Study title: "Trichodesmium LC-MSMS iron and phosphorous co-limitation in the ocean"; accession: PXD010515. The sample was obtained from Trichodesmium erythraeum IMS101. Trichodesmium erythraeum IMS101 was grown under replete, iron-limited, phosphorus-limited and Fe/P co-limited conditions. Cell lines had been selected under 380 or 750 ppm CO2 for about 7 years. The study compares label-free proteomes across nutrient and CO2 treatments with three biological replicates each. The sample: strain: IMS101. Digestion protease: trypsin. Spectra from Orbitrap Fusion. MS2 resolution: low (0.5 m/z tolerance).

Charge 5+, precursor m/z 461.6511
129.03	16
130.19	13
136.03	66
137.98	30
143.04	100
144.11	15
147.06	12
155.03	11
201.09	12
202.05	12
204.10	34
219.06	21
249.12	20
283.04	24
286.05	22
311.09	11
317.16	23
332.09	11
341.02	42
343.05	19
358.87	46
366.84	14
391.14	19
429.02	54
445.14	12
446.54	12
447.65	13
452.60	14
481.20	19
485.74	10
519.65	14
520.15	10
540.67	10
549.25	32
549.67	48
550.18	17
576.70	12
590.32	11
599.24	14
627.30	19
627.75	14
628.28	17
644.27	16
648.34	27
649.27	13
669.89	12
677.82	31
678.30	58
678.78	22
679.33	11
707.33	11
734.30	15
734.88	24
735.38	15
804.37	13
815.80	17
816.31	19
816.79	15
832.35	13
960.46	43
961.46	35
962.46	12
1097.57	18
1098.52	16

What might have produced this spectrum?
1. GLGDLAM[+15.9949]YLTGVHGVRPPHLGK	confident

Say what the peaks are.
129.03,y1-H2O
136.03,Imm-Y
143.04,a2
147.06,y1
204.10,y2
317.16,y3
343.05,b4
549.25,y10++
627.30,y12++
648.34,y6
649.27,y6 isotope
678.30,y13++
734.88,y14++
804.37,y7
815.80,y15++
960.46,y9
1097.57,y10
1098.52,y10 isotope

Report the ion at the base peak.
m/z 143.04: a2, the first 2 residues (GL), charge 1+, minus CO.